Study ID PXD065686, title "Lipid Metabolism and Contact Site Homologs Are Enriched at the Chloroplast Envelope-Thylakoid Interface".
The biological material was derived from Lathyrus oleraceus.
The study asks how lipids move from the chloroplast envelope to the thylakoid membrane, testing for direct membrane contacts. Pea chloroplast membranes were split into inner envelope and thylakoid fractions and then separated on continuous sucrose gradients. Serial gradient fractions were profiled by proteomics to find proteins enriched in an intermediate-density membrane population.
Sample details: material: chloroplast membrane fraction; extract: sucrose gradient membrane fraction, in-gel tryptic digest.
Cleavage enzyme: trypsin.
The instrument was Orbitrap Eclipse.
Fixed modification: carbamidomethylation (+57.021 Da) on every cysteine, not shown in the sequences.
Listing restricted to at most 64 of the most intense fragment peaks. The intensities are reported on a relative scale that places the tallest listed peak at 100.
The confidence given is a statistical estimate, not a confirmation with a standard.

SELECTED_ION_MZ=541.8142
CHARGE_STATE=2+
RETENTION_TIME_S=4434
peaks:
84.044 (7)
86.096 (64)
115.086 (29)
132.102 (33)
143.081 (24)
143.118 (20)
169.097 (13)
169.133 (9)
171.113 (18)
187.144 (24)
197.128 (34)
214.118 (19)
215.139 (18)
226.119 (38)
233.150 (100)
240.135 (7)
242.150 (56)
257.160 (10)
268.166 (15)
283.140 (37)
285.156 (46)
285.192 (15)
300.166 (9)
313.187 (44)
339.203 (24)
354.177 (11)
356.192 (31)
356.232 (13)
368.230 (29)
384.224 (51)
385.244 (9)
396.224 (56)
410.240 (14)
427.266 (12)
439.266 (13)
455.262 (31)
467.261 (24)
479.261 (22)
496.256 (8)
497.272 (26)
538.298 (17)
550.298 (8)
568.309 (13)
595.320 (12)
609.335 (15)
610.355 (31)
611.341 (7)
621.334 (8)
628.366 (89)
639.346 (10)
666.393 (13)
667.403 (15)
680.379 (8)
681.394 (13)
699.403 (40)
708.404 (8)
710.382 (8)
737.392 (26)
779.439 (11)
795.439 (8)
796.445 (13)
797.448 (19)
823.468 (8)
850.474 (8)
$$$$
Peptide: AAVAAAPQGLTI - near certain
Monoisotopic mass: 1081.6132 Da
Share of listed intensity explained: 67%
Bonds covered: 9 of 11
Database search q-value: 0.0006
Protein: RuBisCO large subunit-binding protein subunit alpha, chloroplastic (P08926)
Neutral mass: 1081.614 Da
Ion assignments: imm. Q-NH3 84.04, imm. L/I 86.10, a2 115.09, y1 132.10, b2 143.08, int AV-CO 143.12, int AP 169.10, int AV 171.11, int AAA 214.12, y2-H2O 215.14, int PQ 226.12, y2 233.15, int AAP 240.14, b3 242.15, int PQG 283.14, a4 285.19, b4 313.19, int APQG 354.18, a5 356.23, b5 384.22, y4-H2O 385.24, int PQGL 396.22, a6 427.27, b6 455.26, int PQGLT 497.27, y6-H2O 610.36, y6-NH3 611.34, y6 628.37, b8 680.38, y7-H2O 681.39, y7 699.40, b9 737.39, y9-H2O 823.47, b10 850.47